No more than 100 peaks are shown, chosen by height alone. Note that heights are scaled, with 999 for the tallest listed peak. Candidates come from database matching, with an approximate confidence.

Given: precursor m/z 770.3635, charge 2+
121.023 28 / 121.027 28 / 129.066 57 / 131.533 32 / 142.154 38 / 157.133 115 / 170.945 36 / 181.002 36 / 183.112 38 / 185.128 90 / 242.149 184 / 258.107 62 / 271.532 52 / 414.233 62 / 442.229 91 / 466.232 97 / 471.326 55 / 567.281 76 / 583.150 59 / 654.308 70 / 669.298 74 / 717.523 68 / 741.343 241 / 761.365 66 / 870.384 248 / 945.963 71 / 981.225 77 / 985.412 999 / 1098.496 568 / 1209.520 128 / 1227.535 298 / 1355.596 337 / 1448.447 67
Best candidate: ALGAEIDESSTTSMK [almost certain, 99%]
PTMs: none; Formula: C62H106N16O27S; Precursor error: -0.6 ppm; Cleavages seen: 10 of 14; Source protein: UDP-N-acetylglucosamine 1-carboxyvinyltransferase 2 (murA2, P65456); Species: Staphylococcus aureus; Precursor neutral mass: 1538.712 Da
Marked peaks:
985.41 y9
1098.50 y10
1355.60 y13
1227.54 y11
870.38 y8
741.34 y7
242.15 b3
1209.52 y11-H2O
157.13 a2
466.23 y4
442.23 b5
185.13 b2
567.28 y5
669.30 y13-H2O^2
654.31 y6
414.23 a5
258.11 GAE internal
129.07 GA internal

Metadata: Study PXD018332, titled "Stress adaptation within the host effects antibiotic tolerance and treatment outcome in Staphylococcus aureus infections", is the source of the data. The sample comes from Staphylococcus aureus. Insoluble protein fraction digested with trypsin by microwave-assisted digestion (60°C, 30 min), dried, dissolved in 0.1% formic acid; nanoAcquity UPLC coupled to Q Exactive, HCD fragmentation. The sample: extract: insoluble protein fraction, trypsin digest. Enzyme used for proteolysis: trypsin. Instrument of acquisition: Q Exactive.